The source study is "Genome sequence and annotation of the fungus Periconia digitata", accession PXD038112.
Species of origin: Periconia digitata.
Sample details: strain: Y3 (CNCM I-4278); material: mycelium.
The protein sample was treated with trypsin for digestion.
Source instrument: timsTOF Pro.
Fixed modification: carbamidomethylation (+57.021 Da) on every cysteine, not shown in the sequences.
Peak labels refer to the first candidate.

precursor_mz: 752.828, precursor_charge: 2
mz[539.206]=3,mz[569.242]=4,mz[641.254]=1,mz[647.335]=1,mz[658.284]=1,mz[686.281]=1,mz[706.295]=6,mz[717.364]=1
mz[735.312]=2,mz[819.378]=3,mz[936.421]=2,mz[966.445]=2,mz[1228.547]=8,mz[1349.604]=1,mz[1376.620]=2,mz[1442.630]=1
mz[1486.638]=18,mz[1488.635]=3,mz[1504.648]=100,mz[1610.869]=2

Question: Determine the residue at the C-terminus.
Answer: H, histidine.

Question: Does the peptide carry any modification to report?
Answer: No, nothing to report.

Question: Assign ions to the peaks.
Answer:
569.242  y5
706.295  y6 +H
819.378  y7 +L
966.445  y8 +F
1228.547  y10 +FD
539.206  b4
686.281  b5 +F
936.421  b7 +LH
1349.604  b11
658.284  a5
1504.648  precursor

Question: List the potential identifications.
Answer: EFFDFLHGNNQH, probability 0.99

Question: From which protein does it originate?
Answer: alpha-glucosidase (PDIGIT_LOCUS1610, A0A9W4U4C5), residues 469 to 480.

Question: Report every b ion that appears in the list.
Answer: b4, b5, b7 and b11.